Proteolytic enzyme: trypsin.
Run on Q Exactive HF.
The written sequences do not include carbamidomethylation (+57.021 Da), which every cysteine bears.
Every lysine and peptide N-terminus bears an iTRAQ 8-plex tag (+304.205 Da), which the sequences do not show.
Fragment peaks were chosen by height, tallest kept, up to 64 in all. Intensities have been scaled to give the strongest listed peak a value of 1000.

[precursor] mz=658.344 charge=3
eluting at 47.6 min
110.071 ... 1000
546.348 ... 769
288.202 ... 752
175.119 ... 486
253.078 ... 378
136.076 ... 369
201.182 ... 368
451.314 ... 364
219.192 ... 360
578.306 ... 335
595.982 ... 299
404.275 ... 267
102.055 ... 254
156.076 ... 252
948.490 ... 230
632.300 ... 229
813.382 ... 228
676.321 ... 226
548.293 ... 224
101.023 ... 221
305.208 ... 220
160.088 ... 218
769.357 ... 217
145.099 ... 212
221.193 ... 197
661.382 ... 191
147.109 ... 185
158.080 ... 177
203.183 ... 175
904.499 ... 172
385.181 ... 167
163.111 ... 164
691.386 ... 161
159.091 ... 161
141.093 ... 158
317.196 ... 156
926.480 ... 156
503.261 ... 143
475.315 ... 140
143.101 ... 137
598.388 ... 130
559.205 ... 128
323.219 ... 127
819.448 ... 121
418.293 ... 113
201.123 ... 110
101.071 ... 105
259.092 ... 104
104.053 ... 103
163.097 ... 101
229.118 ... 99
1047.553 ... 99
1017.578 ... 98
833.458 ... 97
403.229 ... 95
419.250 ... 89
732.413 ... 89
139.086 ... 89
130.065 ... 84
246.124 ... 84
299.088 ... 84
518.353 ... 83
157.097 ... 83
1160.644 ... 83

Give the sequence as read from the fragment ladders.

The neutral mass is 1972.010 Da for the 3+ precursor at m/z 658.344.

Series: y; read from: C-terminus; start: water plus a proton (19.018):
y1 175.119: +156.101 = R
y2 288.202: +113.083 = L/I
y3 403.229: +115.027 = D
y 676.321: +273.092 = a gap consistent with S + W
y 813.382: +137.061 = H
From the final y ion to the full peptide (MH+): 1159.64 = a gap that this step does not resolve

b fragments, read from the N-terminus, starting with one proton (1.007):
b 578.306: +577.299 = a gap consistent with S + W, after taking off the terminal +304.21
b 691.386: +113.080 = L/I
b 819.448: +128.062 = Q
b 948.490: +129.042 = E
b 1047.553: +99.063 = V
b 1160.644: +113.091 = L/I

Putting the steps together: (577.299 Da)LQEVLH(273.092 Da)DLR. This is not a full sequence. Any L could be I.

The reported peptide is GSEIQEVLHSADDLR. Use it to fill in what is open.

577.299 Da is [iTRAQ8plex]-GSE, whose residues add up to 577.301.
273.092 Da is SAD, whose residues add up to 273.096.
Peptide mass: 1972.017 Da (calculated).

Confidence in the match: 99%
Fragment matches:
m/z 101.07: Imm-Q
m/z 102.06: Imm-E
m/z 110.07: Imm-H
m/z 175.12: y1
m/z 288.20: y2
m/z 403.23: y3
m/z 578.31: b3
m/z 676.32: y6
m/z 691.39: b4
m/z 813.38: y7
m/z 819.45: b5
m/z 948.49: b6
m/z 1047.55: b7
m/z 1160.64: b8